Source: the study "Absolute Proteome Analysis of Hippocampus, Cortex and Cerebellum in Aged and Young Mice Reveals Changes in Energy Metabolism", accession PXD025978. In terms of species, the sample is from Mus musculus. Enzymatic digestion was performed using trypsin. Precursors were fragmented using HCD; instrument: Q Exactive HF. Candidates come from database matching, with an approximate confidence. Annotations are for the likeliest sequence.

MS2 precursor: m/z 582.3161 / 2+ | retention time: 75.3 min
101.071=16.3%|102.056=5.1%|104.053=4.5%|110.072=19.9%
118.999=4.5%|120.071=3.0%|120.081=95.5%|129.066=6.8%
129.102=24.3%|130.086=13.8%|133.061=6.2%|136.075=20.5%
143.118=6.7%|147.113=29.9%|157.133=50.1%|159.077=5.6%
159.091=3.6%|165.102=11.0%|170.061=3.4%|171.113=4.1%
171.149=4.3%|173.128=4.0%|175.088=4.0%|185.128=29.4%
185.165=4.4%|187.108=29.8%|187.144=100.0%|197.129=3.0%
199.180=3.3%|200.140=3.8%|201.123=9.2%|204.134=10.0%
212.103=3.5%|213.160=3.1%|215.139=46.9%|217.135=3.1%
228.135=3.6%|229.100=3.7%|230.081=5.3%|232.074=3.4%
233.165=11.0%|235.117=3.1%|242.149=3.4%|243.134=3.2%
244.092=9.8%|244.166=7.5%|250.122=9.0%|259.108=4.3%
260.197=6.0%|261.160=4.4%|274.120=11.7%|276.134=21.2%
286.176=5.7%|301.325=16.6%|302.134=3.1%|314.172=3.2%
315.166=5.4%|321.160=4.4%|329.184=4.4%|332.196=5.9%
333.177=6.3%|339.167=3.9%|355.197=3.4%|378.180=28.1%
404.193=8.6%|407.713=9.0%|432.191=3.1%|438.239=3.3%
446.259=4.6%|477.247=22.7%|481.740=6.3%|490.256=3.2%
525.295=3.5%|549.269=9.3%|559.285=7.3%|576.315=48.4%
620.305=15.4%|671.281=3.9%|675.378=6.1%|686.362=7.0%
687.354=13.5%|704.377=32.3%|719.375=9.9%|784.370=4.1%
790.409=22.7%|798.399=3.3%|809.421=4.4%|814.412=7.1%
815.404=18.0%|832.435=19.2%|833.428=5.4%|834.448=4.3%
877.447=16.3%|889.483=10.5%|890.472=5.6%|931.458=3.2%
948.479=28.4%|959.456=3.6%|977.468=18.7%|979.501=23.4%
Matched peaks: Q immonium 101.071, F immonium 120.081, y1-18 129.102, y1-17 130.086, y1 147.113, a2 157.133, b2 185.128, internal VGA 228.135, internal GAC 232.074, y2 250.122, y3 321.160, b3 332.196, y4 378.180, internal FQQ 404.193, y5 477.247, y9-17^2 481.740, y9^2 490.256, y6-17 559.285, y6 576.315, y7-17 687.354, y7 704.377, y8-17 815.404, y8 832.435, y9 979.501
ID: ALFQQVVGACK
P(correct): 0.99
Elemental formula: C52H86N14O14S; Precursor mass error: +0.7 ppm; Explained intensity: 43%; Bond coverage: 9 of 10; Protein match: Dedicator of cytokinesis protein 3 (Dock3, Q8CIQ7); Residues: 1808-1818; Taxon: Mus musculus; Precursor neutral mass: 1162.618 Da; Residues the ladder does not order: A1-L2